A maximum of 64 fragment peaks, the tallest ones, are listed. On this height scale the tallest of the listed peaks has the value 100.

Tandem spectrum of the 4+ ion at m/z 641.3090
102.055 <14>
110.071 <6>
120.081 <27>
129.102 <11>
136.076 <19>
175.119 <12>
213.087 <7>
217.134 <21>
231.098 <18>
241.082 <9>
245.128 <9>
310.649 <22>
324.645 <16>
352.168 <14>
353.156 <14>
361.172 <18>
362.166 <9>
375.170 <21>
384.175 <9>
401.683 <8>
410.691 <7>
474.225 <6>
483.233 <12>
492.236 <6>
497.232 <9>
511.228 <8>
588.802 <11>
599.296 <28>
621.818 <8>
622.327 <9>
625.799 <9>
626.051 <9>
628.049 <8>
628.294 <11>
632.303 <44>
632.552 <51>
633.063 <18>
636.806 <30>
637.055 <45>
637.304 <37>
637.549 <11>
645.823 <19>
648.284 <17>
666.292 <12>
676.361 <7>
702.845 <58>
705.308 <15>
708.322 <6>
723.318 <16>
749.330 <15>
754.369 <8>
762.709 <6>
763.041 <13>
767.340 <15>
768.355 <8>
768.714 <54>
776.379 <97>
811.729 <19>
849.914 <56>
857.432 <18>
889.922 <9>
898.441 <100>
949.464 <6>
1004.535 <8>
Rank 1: EEGGRHTPFFNNYRPQFYFR
Estimated confidence: 0.99
Close rivals: none close
Molecular formula: C119H160N34O31
Precursor error: +3.1 ppm
Intensity explained: 68%
Cleavages seen: 11 of 19
Species: Akkermansia muciniphila
Matched peaks:
102.055 <14> = a1
110.071 <6> = imm. H
120.081 <27> = imm. F
129.102 <11> = n/a
136.076 <19> = imm. Y
175.119 <12> = y1
213.087 <7> = n/a
217.134 <21> = int. PF-CO
231.098 <18> = a2
241.082 <9> = b2-H2O
245.128 <9> = int. PF
310.649 <22> = n/a
324.645 <16> = b6-H2O²⁺
352.168 <14> = n/a
353.156 <14> = n/a
361.172 <18> = n/a
362.166 <9> = n/a
375.170 <21> = b7-H2O²⁺
384.175 <9> = b7²⁺
401.683 <8> = n/a
410.691 <7> = n/a
474.225 <6> = n/a
483.233 <12> = int. HTPF
492.236 <6> = n/a
497.232 <9> = b9-H2O²⁺
511.228 <8> = b5-H2O
588.802 <11> = y8²⁺
599.296 <28> = y13³⁺
621.818 <8> = n/a
622.327 <9> = n/a
625.799 <9> = n/a
626.051 <9> = n/a
628.049 <8> = n/a
628.294 <11> = n/a
632.303 <44> = n/a
632.552 <51> = n/a
633.063 <18> = n/a
636.806 <30> = parent-H2O⁴⁺
637.055 <45> = parent-NH3⁴⁺
637.304 <37> = y9-NH3²⁺
637.549 <11> = n/a
645.823 <19> = y9²⁺
648.284 <17> = b6-H2O
666.292 <12> = b6
676.361 <7> = n/a
702.845 <58> = y10²⁺
705.308 <15> = n/a
708.322 <6> = n/a
723.318 <16> = n/a
749.330 <15> = b7-H2O
754.369 <8> = n/a
762.709 <6> = n/a
763.041 <13> = n/a
767.340 <15> = b7
768.355 <8> = n/a
768.714 <54> = y18³⁺
776.379 <97> = y11²⁺
811.729 <19> = y19³⁺
849.914 <56> = y12²⁺
857.432 <18> = y6
889.922 <9> = y13-NH3²⁺
898.441 <100> = y13²⁺
949.464 <6> = n/a
1004.535 <8> = n/a

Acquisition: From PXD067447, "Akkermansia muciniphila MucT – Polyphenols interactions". organism=Akkermansia muciniphila ATCC BAA-835. Sample details: strain: MucT (ATCC BAA-835); material: cells; medium: basal medium; treatment: vehicle control; time: 21 h. Enzyme: trypsin. Mass spectrometer: Orbitrap Exploris 480. Fragmentation method: HCD.